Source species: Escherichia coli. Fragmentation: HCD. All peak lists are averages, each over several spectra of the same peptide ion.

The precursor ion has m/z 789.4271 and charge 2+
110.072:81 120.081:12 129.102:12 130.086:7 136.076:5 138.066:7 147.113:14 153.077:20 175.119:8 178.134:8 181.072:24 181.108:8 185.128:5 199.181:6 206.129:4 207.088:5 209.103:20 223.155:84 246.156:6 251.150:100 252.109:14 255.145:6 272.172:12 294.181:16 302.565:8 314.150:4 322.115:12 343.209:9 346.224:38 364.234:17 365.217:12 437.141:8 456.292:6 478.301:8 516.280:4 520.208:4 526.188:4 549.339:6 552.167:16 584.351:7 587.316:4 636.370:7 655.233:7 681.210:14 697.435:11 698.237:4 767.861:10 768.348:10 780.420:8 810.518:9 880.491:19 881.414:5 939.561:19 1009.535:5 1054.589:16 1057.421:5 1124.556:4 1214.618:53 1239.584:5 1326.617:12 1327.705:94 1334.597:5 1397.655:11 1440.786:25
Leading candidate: HLIC[Carbamidomethyl]DEILQLAPR
Reliability: 0.99
Runners-up: none in contention
Modified residues: carbamidomethylation on C4 | Share of listed intensity explained: 61% | Bond coverage: 12 of 12
Annotation: 110.072 H immonium; 175.119 y(1); 185.128 int(LA); 223.155 a(2); 251.150 b(2); 255.145 y(2)-NH3; 272.172 y(2); 343.209 y(3); 346.224 b(3)-H2O; 364.234 b(3); 456.292 y(4); 584.351 y(5); 697.435 y(6); 780.420 prec-H2O^2; 810.518 y(7); 881.414 b(7); 939.561 y(8); 1054.589 y(9); 1214.618 y(10); 1327.705 y(11); 1440.786 y(12)